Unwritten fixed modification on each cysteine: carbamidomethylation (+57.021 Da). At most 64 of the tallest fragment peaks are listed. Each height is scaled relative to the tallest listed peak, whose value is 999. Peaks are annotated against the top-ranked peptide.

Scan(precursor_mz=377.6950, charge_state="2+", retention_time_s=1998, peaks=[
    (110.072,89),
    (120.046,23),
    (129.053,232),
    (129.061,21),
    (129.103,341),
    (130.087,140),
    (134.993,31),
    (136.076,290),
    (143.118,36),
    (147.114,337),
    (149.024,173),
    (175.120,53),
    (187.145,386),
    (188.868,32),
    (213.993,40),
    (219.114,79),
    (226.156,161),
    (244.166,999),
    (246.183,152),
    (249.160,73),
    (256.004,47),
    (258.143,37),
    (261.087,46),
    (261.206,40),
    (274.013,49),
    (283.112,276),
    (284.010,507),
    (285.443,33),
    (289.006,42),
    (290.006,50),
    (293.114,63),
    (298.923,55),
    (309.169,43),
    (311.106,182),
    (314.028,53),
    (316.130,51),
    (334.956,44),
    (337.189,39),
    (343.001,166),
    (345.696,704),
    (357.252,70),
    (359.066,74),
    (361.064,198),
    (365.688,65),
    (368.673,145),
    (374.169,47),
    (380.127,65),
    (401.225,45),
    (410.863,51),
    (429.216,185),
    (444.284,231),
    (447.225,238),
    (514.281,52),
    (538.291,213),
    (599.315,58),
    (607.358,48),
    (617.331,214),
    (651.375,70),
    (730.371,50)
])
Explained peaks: 147.11 (y1 +K) | 244.17 (y2 +P) | 357.25 (y3 +I) | 444.28 (y4 +S) | 311.11 (b2 +M(+15.99)Y) | 129.10 (y1-H2O) | 130.09 (y1-NH3) | 226.16 (y2-H2O) | 380.13 (b3-H2O) | 447.23 (b4-CH4SO) | 283.11 (a2) | 345.70 (precursor-CH4SO++) | 136.08 (imm Y)
Peptide candidates:
* M(+15.99)YSIPK, probability 0.98
Chemical formula: C34H55N7O10S | Theoretical neutral mass: 753.3731 Da | Mass error: +3.1 ppm | Matched intensity: 48% | Bonds covered: 4 of 5 | Taxon: Homo sapiens | Observed mass: 753.375 Da

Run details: Taxonomy: Homo sapiens. Digestion enzyme: trypsin. Peptides were fragmented with HCD.